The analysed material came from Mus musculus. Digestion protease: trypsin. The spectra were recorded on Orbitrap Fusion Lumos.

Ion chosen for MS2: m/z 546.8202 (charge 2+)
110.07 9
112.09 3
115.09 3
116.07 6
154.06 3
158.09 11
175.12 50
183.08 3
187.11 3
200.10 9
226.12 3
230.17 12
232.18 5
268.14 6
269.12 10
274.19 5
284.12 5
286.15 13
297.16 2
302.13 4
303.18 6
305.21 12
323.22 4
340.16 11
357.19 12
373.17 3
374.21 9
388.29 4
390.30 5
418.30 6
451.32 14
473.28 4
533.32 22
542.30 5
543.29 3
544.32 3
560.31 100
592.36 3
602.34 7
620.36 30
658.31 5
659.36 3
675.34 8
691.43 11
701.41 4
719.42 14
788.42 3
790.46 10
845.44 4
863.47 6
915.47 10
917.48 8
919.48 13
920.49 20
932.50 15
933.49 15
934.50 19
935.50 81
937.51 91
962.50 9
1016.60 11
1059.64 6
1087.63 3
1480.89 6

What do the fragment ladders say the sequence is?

The precursor has m/z 546.8202 and charge 2+, which gives a neutral mass of 1091.626 Da.

y fragments, read from the C-terminus, starting with one water and one proton (19.018):
y1 175.12: +156.10 = R
y2 303.18: +128.06 = Q
y3 374.21: +71.03 = A
y4 473.28: +99.07 = V
y5 560.31: +87.03 = S
y6 675.34: +115.03 = D
Intact peptide (MH+) less the final y ion: 417.29 = L/I with the terminal +304.21

b ladder (N-terminus first), start = proton (1.007):
b1 418.30: +417.29 = L/I with the terminal +304.21
b2 533.32: +115.02 = D
b3 620.36: +87.04 = S
b4 719.42: +99.06 = V
b5 790.46: +71.04 = A
Remainder from the last b ion to MH+ minus water: 284.16 = tentatively Q + R, order unknown

(tmtpro)-IDSVAQR is the matched peptide, and its calculated mass is 1091.626 Da. The mass differences alone cannot distinguish L from I.

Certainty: near certain
Ion assignments: 560.31 is y5, 175.12 is y1, 620.36 is b3, 533.32 is b2, 719.42 is b4, 286.15 is y2-NH3, 305.21 is tag ion, 357.19 is y3-NH3, 158.09 is y1-NH3, 691.43 is a4, 790.46 is b5, 374.21 is y3, 200.10 is internal AQ, 675.34 is y6, 602.34 is b3-H2O, 303.18 is y2, 418.30 is b1, 390.30 is a1, 542.30 is y5-H2O, 284.12 is internal DSV-H2O, 658.31 is y6-NH3, 701.41 is b4-H2O, 302.13 is internal DSV, 473.28 is y4, 543.29 is y5-NH3, 112.09 is imm R-NH3, 592.36 is a3, 373.17 is internal DSVA, 187.11 is internal SV